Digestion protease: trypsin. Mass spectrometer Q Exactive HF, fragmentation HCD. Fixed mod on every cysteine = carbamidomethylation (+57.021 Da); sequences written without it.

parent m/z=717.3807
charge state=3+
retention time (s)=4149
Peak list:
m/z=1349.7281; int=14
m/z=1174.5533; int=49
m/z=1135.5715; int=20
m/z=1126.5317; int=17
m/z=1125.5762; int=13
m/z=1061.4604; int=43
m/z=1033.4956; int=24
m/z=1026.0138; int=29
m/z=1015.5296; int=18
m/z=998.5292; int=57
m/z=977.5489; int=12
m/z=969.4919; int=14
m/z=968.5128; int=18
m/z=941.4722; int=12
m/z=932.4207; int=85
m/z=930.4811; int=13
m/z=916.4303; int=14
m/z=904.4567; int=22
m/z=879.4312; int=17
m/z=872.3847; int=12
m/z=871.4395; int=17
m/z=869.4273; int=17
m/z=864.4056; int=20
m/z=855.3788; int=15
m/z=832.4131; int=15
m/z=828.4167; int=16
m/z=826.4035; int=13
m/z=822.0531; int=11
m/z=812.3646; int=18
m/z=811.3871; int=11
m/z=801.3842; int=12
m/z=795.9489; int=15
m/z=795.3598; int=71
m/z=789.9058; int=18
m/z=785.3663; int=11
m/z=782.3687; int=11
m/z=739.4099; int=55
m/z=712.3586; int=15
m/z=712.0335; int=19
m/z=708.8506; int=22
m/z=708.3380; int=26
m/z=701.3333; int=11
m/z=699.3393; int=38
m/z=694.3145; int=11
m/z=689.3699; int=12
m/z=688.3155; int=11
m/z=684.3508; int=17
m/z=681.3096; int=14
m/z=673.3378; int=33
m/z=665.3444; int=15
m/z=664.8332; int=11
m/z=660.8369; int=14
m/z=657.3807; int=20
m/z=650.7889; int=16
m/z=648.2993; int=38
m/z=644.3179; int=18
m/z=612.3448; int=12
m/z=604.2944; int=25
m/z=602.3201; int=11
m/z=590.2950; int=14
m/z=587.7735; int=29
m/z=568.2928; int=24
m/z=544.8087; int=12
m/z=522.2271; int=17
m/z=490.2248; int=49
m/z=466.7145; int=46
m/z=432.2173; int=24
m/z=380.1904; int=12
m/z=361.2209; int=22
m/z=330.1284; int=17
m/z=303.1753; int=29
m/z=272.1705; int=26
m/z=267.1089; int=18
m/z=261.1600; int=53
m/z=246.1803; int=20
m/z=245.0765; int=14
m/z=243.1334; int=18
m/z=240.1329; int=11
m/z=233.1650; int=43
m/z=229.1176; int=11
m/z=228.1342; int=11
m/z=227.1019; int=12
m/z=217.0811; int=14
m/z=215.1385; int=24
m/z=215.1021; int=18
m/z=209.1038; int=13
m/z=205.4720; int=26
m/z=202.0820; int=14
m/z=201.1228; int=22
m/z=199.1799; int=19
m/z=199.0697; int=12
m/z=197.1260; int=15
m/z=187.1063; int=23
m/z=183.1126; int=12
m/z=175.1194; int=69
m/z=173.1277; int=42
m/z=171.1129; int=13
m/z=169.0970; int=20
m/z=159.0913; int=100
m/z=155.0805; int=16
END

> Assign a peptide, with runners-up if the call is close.
VDDETKLTLHGLQQYYVK
How sure: 0.99

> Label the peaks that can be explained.
a2 at 187.1063 | b2 at 215.1021 | y2 at 246.1803 | b3 at 330.1284 | y9^2+ at 568.2928 | y17^3+ at 684.3508 | b6 at 688.3155 | b14^2+ at 789.9058 | y13^2+ at 795.9489 | b7 at 801.3842 | y6-NH3 at 811.3871 | y6 at 828.4167 | b15^2+ at 871.4395 | y16^2+ at 968.5128 | y8 at 998.5292 | b9 at 1015.5296 | y17^2+ at 1026.0138 | y9 at 1135.5715 | y11 at 1349.7281